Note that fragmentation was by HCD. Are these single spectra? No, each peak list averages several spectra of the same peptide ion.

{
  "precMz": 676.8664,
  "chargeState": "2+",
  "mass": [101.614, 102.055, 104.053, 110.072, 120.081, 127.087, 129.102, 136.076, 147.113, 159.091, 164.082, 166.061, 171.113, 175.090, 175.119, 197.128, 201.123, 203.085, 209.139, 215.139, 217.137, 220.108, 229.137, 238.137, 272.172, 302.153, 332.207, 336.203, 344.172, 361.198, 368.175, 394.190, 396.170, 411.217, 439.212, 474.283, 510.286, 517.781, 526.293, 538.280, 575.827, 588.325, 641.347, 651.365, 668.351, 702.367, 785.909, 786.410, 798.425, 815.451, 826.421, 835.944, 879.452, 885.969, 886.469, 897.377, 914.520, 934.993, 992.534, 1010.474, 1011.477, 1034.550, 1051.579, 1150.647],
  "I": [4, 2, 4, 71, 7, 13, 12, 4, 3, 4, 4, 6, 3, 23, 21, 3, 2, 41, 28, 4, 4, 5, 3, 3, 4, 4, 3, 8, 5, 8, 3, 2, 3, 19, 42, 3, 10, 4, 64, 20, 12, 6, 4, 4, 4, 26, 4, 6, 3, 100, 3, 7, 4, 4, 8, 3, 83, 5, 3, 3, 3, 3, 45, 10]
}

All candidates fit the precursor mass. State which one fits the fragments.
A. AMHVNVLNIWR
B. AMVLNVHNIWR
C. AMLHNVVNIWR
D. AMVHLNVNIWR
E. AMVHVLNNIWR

Final answer: E, AMVHVLNNIWR. Number of matched b and y ions: 12 for A, 13 for B, 10 for C, 15 for D and 19 for E.

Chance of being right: 99%
Peaks accounted for:
* 104.053 = imm M
* 110.072 = imm H
* 159.091 = imm W
* 175.090 = a2+
* 175.119 = y1+
* 203.085 = b2+
* 302.153 = b3+
* 336.203 = int(VHV)
* 344.172 = y2-NH3+
* 361.198 = y2+
* 368.175 = int(MVH)
* 411.217 = a4+
* 439.212 = b4+
* 474.283 = y3+
* 510.286 = a5+
* 517.781 = y8-NH3++
* 526.293 = y8++
* 538.280 = b5+
* 575.827 = y9++
* 588.325 = y4+
* 641.347 = y10++
* 651.365 = b6+
* 668.351 = prec-NH3++
* 702.367 = y5+
* 798.425 = y6-NH3+
* 815.451 = y6+
* 879.452 = b8+
* 914.520 = y7+
* 992.534 = b9+
* 1034.550 = y8-NH3+
* 1051.579 = y8+
* 1150.647 = y9+